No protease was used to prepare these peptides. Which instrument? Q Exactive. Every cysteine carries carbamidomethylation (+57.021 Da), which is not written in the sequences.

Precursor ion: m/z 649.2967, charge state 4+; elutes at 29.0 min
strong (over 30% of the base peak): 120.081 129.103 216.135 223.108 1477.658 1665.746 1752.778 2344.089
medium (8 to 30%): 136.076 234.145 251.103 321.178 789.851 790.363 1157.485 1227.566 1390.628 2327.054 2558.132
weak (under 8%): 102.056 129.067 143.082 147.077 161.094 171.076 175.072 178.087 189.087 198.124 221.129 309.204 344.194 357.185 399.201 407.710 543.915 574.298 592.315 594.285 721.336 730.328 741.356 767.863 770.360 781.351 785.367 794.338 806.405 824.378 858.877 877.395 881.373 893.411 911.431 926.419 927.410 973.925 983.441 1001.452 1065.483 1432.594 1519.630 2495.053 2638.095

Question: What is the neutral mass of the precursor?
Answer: 2593.158 Da; that is (m/z − 1.00728) times 4.

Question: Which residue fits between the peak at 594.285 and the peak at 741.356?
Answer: The spacing of 147.071 matches phenylalanine (F), whose residue mass is 147.068.

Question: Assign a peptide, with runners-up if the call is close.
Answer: SYSKQFTSSTSYNRGDSTFESKS (prob. 99%)

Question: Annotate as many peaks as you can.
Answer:
a2+: 223.108
y13+: 1477.658
y21+: 2344.089
y2-H2O+: 216.135
imm(F): 120.081
y15+: 1665.746
y16+: 1752.778
y12+: 1390.628
imm(Y): 136.076
b2+: 251.103
y14++: 789.851
y3+: 321.178
y21-NH3+: 2327.054
y2+: 234.145
y11+: 1227.566
b7-H2O+: 824.378
int(SS-CO): 147.077
imm(E): 102.056
b6+: 741.356
b5+: 594.285
y13-H2O++: 730.328
y14-NH3++: 781.351
b8-H2O+: 911.431
int(TS-H2O): 171.076
int(TS): 189.087
int(SS): 175.072
y3++: 161.094
int(SKQ): 344.194
y17++: 927.410
y7+: 785.367

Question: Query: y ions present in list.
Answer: y2, y3, y7, y11, y12, y13, y14, y15, y16, y17 and y21.

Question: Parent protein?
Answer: Fibrinogen alpha chain (FGA, P02671), residues 578 to 600.